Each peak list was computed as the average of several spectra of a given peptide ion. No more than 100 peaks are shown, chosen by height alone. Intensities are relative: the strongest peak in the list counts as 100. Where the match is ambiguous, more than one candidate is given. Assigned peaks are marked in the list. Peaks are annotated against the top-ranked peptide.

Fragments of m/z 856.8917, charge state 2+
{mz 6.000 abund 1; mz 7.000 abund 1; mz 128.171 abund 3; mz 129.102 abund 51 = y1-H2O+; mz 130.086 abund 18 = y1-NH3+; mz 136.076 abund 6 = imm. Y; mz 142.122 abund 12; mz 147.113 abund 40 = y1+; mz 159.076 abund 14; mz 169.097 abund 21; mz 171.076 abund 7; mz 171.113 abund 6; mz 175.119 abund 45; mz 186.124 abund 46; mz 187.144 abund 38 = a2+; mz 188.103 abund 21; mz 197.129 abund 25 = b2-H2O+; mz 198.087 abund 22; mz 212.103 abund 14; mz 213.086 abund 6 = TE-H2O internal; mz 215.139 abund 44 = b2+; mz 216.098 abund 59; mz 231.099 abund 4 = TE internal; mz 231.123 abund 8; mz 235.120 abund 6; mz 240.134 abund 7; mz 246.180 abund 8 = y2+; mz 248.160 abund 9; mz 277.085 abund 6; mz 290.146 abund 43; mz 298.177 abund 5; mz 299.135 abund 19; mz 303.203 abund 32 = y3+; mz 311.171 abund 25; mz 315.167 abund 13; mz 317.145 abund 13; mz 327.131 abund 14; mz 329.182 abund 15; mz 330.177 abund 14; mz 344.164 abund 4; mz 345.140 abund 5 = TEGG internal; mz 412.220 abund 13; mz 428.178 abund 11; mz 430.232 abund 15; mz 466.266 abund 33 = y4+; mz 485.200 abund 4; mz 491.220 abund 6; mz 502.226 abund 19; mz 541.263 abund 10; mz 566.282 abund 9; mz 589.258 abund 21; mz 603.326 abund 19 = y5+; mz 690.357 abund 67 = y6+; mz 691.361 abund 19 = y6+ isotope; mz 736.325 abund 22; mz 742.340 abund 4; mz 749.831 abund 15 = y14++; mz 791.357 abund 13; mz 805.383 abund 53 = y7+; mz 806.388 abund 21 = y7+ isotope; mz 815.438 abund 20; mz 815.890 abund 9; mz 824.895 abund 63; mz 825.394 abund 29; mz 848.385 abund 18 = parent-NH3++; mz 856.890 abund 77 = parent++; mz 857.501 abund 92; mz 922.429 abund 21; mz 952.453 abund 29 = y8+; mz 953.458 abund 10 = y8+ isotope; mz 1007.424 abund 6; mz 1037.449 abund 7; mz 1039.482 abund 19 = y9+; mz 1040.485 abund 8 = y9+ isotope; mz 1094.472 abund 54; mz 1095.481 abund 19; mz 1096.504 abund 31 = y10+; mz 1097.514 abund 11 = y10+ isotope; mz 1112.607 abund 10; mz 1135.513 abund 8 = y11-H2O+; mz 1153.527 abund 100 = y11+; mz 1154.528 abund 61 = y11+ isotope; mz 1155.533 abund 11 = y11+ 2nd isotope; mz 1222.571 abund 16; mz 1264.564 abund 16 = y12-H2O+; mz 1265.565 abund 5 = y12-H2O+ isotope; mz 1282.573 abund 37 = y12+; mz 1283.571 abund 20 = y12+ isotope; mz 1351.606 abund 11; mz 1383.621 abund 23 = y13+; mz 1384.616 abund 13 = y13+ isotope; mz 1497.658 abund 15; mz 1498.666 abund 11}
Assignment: ITN[Deamidated]TEGGSFN[Deamidated]SHYGVK (high)
PTMs: deamidation on N3 and deamidation on N10; Elemental formula: C74H109N19O28; Explained intensity: 50%; Cleavages seen: 14 of 15; Protein's organism: Escherichia coli

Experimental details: Source organism: Escherichia coli. Dissociation method: HCD.